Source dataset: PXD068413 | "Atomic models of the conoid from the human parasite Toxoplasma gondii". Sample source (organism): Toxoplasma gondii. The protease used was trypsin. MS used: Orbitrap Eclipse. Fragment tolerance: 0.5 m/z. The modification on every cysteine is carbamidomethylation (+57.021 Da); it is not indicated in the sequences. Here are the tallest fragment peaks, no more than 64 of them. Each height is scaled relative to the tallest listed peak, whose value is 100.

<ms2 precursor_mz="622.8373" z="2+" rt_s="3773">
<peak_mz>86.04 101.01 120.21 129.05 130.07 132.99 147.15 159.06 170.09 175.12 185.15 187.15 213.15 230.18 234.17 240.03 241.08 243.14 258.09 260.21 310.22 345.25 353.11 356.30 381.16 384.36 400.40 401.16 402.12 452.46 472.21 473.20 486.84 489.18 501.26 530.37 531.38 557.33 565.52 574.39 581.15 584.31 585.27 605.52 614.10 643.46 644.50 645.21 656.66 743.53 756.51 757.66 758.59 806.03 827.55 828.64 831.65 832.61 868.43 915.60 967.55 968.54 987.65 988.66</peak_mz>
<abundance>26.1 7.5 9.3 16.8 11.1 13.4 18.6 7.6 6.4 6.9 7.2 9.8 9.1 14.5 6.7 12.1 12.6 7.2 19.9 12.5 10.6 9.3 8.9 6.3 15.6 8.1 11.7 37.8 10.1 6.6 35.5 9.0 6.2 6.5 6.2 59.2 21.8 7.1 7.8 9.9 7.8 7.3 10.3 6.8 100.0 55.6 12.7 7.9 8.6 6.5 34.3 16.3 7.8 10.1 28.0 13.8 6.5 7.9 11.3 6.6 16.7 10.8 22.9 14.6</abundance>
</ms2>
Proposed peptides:
1. QECALLGNVLK (prob. 99%)
Modified residues: only the fixed ones | Molecular formula: C53H93N15O17S | Precursor mass error: +0.5 ppm | Cleavages seen: 7 of 10 | Species: Toxoplasma gondii
Explained peaks: 147.15 = y1, 260.21 = y2, 530.37 = y5, 643.46 = y6, 756.51 = y7, 827.55 = y8, 987.65 = y9, 258.09 = b2, 489.18 = b4, 129.05 = y1-H2O, 243.14 = y2-NH3, 240.03 = b2-H2O, 241.08 = b2-NH3, 401.16 = b3-NH3, 472.21 = b4-NH3, 584.31 = b5-H2O, 585.27 = b5-NH3, 868.43 = b8-H2O, 967.55 = b9-H2O, 101.01 = a1, 230.18 = a2, 614.10 = precursor-H2O^2, 86.04 = imm. L/I, 402.12 = b3-NH3+i, 531.38 = y5+i, 644.50 = y6+i, 757.66 = y7+i, 828.64 = y8+i, 968.54 = b9-H2O+i, 988.66 = y9+i